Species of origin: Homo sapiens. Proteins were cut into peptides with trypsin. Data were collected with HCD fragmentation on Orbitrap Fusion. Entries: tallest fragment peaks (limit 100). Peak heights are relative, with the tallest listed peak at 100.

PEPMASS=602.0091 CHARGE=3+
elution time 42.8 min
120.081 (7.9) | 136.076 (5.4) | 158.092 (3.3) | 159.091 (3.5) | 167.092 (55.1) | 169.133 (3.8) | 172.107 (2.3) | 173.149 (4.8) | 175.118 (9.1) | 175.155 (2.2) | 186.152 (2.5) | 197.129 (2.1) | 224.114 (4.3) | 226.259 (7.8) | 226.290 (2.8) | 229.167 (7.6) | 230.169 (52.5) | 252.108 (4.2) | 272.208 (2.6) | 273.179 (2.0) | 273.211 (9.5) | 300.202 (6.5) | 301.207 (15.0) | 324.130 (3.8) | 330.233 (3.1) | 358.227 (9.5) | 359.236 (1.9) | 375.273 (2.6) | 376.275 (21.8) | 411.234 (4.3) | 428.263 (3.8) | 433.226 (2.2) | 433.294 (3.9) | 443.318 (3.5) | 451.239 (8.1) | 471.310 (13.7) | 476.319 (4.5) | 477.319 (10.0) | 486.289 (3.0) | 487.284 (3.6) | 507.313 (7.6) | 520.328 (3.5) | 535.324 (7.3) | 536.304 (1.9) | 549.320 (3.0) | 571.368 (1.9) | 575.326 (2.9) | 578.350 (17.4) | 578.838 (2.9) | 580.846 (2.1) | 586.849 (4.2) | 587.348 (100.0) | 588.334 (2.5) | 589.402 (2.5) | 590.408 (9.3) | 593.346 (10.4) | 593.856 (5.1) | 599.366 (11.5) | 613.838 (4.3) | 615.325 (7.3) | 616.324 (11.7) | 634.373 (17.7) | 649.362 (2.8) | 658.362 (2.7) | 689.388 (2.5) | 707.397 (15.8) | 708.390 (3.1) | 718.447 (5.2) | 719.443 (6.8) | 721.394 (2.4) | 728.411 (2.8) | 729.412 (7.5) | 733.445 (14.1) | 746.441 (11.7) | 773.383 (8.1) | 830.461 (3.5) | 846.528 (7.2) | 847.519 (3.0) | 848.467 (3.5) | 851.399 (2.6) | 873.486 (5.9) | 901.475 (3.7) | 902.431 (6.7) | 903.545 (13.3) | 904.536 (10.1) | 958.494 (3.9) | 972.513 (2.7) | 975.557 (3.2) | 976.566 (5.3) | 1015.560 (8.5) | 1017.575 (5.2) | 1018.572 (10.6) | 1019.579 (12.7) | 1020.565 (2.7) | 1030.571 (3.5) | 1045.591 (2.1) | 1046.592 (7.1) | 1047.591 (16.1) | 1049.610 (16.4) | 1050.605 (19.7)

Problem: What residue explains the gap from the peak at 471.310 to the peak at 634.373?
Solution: Gap of 163.063 observed, consistent with residue mass 163.063 for tyrosine (Y).

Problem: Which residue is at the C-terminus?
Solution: K = lysine.

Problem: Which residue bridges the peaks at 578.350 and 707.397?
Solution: The two peaks differ by 129.047; this matches glutamate (E), residue mass 129.043.

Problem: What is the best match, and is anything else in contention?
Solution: [TMT6plex]-QLYVLGH[Carbamidomethyl]EAMK[TMT6plex] (90%)

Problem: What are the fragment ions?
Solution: intact tag (230.169), y1 (376.275), b3 (634.373), y3 (578.350), y4 (707.397), b4 (733.445), b2 (471.310), b6 (903.545), b1 (358.227), y5++ (451.239), y2 (507.313), b5 (846.528), immonium Y (136.076), b8++ (613.838), y6 (958.494), y5 (901.475), a2 (443.318), a1 (330.233), b7++ (549.320), b9++ (649.362), y9-H2O++ (658.362), y4-H2O (689.388)

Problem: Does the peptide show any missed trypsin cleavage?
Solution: No, none.

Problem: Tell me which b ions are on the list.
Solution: b1, b2, b3, b4, b5, b6, b7, b8 and b9.

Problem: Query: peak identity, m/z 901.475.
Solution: The annotation at m/z 901.475 is y5, which stands for the last 5 residues (HEAMK), charge 1+.